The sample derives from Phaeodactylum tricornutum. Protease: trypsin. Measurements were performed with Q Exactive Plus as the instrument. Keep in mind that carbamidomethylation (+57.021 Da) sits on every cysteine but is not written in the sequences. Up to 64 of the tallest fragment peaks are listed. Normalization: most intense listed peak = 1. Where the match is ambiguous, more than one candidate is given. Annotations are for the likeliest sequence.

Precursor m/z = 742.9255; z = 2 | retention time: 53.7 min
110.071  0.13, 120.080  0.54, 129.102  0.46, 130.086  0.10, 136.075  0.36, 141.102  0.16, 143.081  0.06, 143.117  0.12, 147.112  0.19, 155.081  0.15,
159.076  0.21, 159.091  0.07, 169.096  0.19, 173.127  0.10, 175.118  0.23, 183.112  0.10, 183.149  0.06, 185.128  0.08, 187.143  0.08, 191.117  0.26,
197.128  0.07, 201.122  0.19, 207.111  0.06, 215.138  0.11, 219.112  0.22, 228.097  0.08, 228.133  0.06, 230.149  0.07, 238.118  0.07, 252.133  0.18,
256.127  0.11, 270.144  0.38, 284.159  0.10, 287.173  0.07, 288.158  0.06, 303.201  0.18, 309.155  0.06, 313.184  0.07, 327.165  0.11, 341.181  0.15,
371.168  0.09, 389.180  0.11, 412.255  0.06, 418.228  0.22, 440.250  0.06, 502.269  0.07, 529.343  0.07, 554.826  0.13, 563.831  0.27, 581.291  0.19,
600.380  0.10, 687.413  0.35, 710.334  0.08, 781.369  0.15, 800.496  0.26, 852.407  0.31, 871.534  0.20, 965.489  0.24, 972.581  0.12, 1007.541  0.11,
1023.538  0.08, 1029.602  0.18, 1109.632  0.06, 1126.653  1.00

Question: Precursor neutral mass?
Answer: Taking the proton mass 1.00728 off the m/z and then multiplying by 2 gives 1483.836 Da.

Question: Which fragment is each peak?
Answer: [(173.127, "a(2)"), (175.118, "y(1)"), (183.112, "b(2)-H2O"), (201.122, "b(2)"), (238.118, "internal-SAP-H2O"), (256.127, "internal-SAP"), (270.144, "b(3)-H2O"), (288.158, "b(3)"), (313.184, "internal-ALQ"), (327.165, "internal-APGT"), (341.181, "b(4)-H2O"), (440.250, "internal-PGTAL"), (529.343, "y(4)"), (554.826, "y(11)-H2O 2+"), (563.831, "y(11) 2+"), (600.380, "y(5)"), (687.413, "y(6)"), (800.496, "y(7)"), (871.534, "y(8)"), (972.581, "y(9)"), (1029.602, "y(10)"), (1109.632, "y(11)-NH3"), (1126.653, "y(11)")]

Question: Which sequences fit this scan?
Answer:
- LSSAPGTALSALQLR 99%

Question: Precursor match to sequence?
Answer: Calc. m/z 742.9252, error +0.4 ppm.

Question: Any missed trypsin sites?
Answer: Missed sites: 0.

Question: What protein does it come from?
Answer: Man1/Src1 C-terminal domain-containing protein (PTTT1_LOCUS20516, A0A8J9X693), residues 567 to 581.

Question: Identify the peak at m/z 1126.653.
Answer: m/z 1126.653 is due to y(11), that is, the last 11 residues (PGTALSALQLR), charge 1+.